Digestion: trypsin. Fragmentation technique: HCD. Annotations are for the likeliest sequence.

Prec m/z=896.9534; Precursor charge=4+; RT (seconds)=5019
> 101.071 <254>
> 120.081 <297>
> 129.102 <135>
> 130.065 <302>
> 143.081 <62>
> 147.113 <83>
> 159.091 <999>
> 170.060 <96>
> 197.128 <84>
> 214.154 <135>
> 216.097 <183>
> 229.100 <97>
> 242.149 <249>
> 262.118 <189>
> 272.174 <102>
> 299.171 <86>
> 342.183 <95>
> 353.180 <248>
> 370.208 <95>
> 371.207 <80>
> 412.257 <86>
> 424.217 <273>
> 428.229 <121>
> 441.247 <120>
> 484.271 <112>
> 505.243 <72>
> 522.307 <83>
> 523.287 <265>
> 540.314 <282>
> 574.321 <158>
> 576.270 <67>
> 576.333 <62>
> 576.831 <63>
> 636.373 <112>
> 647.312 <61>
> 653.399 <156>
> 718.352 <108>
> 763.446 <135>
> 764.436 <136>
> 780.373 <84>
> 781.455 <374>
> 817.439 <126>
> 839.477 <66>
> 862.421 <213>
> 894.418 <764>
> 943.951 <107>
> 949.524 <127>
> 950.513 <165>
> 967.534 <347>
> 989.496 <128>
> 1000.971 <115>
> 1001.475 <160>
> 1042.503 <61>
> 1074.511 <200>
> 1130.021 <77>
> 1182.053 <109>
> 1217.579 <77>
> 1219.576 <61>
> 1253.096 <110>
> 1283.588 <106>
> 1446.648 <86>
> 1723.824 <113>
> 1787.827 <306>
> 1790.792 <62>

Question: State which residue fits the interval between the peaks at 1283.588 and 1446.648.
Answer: Peak-to-peak difference 163.060; matches tyrosine (Y), residue mass 163.063.

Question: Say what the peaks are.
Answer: y1 147.113, y5 574.321, y7 817.439, y9 989.496, y11 1283.588, y12 1446.648, y13^2 780.373, y15 1787.827, y15^2 894.418, y16^2 943.951, y17^2 1000.971, y18^2 1074.511, y20^2 1182.053, y21^2 1217.579, y22^2 1253.096, b2 242.149, b3 370.208, b4 441.247, b5 540.314, b6 653.399, b7 781.455, b8 967.534, y1-H2O 129.102, y15-CH4SO 1723.824, y15-CH4SO^2 862.421, y18-CH4SO^2 1042.503, y19-NH3^2 1130.021, b3-NH3 353.180, b4-NH3 424.217, b5-H2O 522.307, b5-NH3 523.287, b6-NH3 636.373, b7-H2O 763.446, b7-NH3 764.436, b8-H2O 949.524, b8-NH3 950.513, a1 101.071, a2 214.154, int. AA 143.081, int. VP 197.128, int. SQ 216.097, int. PM 229.100, int. FN 262.118, int. QAV 299.171, int. PML 342.183, int. WIA 371.207, int. LQAV 412.257, int. LQW 428.229, imm F 120.081, imm W 159.091, y17^2 iso1 1001.475

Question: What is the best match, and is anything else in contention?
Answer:
#1 QLQAVLQWIAASQFNVPMLYFM[Oxidation]GDKDGQLEK: 99%